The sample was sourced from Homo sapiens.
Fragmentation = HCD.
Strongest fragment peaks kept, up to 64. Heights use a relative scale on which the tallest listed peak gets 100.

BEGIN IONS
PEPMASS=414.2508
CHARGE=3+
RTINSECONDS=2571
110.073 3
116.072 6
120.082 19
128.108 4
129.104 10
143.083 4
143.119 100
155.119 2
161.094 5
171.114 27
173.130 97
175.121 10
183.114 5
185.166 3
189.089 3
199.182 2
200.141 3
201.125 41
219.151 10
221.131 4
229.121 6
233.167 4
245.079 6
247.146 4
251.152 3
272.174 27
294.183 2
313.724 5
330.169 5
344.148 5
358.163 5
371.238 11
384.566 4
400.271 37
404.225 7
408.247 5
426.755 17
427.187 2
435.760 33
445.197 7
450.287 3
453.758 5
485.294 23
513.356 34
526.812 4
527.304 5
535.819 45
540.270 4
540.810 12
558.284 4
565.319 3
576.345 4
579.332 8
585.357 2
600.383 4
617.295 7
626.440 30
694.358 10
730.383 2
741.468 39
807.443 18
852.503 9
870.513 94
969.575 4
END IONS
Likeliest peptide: AVTVEDLIKPR
ID confidence: 0.99
Molecular formula: C55H97N15O17 | Calculated monoisotopic mass: 1239.7187 Da | Precursor mass error: +9.6 ppm | Matched intensity: 80% | Backbone bonds with an ion: 10 of 10 | Source protein: Sodium/iodide cotransporter (SLC5A5, Q92911) | Organism: Homo sapiens | Observed mass: 1239.731 Da
Peaks accounted for:
- a2, 143.12
- b2, 171.11
- VT-CO internal, 173.13
- y1, 175.12
- VT-H2O internal, 183.11
- VT internal, 201.13
- VE internal, 229.12
- ED internal, 245.08
- y2, 272.17
- y5^2, 313.72
- TVE internal, 330.17
- VED internal, 344.15
- EDL internal, 358.16
- y6^2, 371.24
- y3, 400.27
- prec-H2O^3, 408.25
- y7-H2O^2, 426.76
- y7^2, 435.76
- TVED internal, 445.20
- y8^2, 485.29
- y4, 513.36
- y9-H2O^2, 526.81
- y9-NH3^2, 527.30
- y9^2, 535.82
- y10-H2O^2, 576.35
- y10^2, 585.36
- y5, 626.44
- y6, 741.47
- y7-H2O, 852.50
- y7, 870.51
- b9, 969.58